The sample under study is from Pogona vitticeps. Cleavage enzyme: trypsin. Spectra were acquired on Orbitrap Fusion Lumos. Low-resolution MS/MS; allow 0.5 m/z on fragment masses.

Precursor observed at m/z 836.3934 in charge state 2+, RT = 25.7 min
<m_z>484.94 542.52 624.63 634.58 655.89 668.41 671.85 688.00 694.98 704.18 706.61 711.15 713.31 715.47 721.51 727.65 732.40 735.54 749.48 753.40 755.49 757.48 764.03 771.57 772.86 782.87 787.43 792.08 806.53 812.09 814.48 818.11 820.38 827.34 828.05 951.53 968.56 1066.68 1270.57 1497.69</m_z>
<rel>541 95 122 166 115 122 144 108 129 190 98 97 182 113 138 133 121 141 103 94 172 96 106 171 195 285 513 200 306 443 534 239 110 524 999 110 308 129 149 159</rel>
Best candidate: TQSSGQDGRSHEQVR
P(correct): 99%
Close rivals: none
Molecular formula: C64H106N26O27; Calculated mass: 1670.7721 Da; Backbone bonds with an ion: 6 of 14; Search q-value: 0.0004; Taxon: Pogona vitticeps; Measured neutral mass: 1670.772 Da
Labelled peaks: y8++ (484.94), y9++ (542.52), y5 (668.41), b7 (704.18), b14++ (749.48), y6 (755.49), precursor-H2O++ (827.34), y8-NH3 (951.53), y8 (968.56), b12 (1270.57), b14 (1497.69)